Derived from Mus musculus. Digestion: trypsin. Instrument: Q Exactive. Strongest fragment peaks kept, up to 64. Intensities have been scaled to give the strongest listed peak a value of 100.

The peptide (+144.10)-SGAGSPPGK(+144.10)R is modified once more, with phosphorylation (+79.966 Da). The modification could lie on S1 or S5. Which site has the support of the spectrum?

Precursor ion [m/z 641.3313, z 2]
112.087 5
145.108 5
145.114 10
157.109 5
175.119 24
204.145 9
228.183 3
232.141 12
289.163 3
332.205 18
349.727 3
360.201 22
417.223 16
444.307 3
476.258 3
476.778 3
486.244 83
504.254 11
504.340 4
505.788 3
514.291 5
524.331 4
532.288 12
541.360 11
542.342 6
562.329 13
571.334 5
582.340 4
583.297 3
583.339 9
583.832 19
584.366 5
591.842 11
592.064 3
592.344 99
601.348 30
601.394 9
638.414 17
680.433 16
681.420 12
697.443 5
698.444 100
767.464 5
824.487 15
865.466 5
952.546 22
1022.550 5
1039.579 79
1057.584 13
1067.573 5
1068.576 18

The residue carrying it is S5: (+144.10)-SGAGS(+79.97)PPGK(+144.10)R. Take b1 at 232.141, b3 at 360.201 and b4 at 417.223: this evidence fits S5 and not S1.

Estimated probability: 99%
Assigned peaks: imm R-17 at 112.087, whole tag at 145.108, y1-18 at 157.109, y1 at 175.119, a1 at 204.145, b1 at 232.141, b2 at 289.163, a3 at 332.205, y5^2 at 349.727, b3 at 360.201, b4 at 417.223, y9-98^2 at 476.778, b5-98 at 486.244, y3 at 504.340, int PPGK(+144.10) at 524.331, b6-98 at 583.297, y4-17 at 584.366, prec-98^2 at 592.344, y4 at 601.394, y5-17 at 681.420, y5 at 698.444, y6-98 at 767.464, y7-98 at 824.487, y9-98 at 952.546